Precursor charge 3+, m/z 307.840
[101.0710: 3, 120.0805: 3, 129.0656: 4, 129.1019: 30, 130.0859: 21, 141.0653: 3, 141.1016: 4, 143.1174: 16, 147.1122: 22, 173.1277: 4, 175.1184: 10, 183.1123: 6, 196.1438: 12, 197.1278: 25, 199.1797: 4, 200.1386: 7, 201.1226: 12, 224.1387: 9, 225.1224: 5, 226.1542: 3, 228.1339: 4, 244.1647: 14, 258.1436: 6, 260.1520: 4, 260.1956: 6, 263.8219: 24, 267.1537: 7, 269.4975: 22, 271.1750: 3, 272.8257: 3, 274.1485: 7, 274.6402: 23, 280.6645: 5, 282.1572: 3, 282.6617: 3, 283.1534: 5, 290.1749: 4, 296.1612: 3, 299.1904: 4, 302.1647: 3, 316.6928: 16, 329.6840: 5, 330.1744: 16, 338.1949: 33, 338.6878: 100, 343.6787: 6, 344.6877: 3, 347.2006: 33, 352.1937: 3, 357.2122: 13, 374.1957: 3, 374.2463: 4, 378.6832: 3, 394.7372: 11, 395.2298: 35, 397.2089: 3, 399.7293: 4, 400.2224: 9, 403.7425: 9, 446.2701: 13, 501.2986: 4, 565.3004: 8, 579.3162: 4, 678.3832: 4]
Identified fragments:
129.1019: y1-18
274.6402: y5-17^2
147.1122: y1
130.0859: y1-17
357.2122: b3
565.3004: y5
274.1485: y5-18^2
283.1534: y5^2
678.3832: y6
501.2986: y5-64
302.1647: parent-17^3
397.2089: y7^2
Proposed sequence: KDLISAM[+15.9949]K
ID confidence: more likely than not
Alternative assignments: KEKEM[+15.9949]LK - less likely
Another sequence also explains some of the peaks.
Precursor neutral mass: 920.498 Da

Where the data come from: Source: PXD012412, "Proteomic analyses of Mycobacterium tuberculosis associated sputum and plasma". Species listed for the study: Mycobacterium tuberculosis and Homo sapiens. Conditions of this sample: material: blood plasma; extract: FASP tryptic digest. The peptides result from digestion with trypsin. Fragmentation by HCD; spectra measured on Q Exactive.